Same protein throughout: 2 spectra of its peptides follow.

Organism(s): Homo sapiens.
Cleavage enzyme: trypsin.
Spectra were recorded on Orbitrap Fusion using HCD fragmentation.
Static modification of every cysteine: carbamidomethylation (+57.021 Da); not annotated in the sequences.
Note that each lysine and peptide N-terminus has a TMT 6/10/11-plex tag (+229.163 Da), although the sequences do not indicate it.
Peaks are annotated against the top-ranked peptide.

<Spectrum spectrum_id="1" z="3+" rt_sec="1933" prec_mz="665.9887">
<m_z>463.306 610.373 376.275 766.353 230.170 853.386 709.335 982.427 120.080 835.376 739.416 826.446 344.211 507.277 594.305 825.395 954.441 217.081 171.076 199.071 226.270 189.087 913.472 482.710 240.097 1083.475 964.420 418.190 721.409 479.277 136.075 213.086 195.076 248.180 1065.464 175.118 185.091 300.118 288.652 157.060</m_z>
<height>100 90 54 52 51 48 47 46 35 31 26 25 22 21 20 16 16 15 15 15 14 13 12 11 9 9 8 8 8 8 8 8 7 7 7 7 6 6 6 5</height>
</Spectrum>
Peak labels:
y1: 376.28
y2: 463.31
y3: 610.37
y4: 739.42
y5: 826.45
y6: 913.47
b1: 344.21
b2: 507.28
b3: 594.31
b4: 709.34
b5: 766.35
b6: 853.39
b7: 982.43
b8: 1083.48
y4-H2O: 721.41
b6-H2O: 835.38
b7-H2O: 964.42
b8-H2O: 1065.46
a2: 479.28
a6: 825.40
int(TS-H2O): 171.08
int(TS): 189.09
int(SE-H2O): 199.07
int(SE): 217.08
imm. F: 120.08
imm. Y: 136.08
tag ion: 230.17
Best hit: NYSDGSETSSEFSK (confidence 99%)

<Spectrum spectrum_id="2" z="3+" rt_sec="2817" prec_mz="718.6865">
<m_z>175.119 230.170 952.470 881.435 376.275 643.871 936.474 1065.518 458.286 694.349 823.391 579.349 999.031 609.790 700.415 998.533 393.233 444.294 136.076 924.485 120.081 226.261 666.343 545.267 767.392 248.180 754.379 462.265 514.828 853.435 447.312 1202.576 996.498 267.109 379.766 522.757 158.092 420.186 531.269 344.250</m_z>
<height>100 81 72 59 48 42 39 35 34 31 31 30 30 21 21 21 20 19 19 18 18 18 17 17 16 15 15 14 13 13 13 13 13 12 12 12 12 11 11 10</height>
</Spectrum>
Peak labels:
y1: 175.12
y6: 694.35
y7: 823.39
y8: 936.47
y9: 1065.52
y10: 1202.58
b1: 393.23
b3: 666.34
b4: 767.39
b5: 881.44
b6: 952.47
b7 2+: 545.27
b8 2+: 609.79
y1-NH3: 158.09
y3-NH3: 420.19
a5: 853.44
int(HE): 267.11
imm. F: 120.08
imm. Y: 136.08
tag ion: 230.17
Best hit: YWSTNAHEIEGTVFDR (confidence 99%)

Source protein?
Oxysterol-binding protein-related protein 3 (OSBPL3, Q9H4L5).

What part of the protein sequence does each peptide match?
NYSDGSETSSEFSK (318-331), YWSTNAHEIEGTVFDR (727-742).

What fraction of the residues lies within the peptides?
30 of 887 residues covered (3%).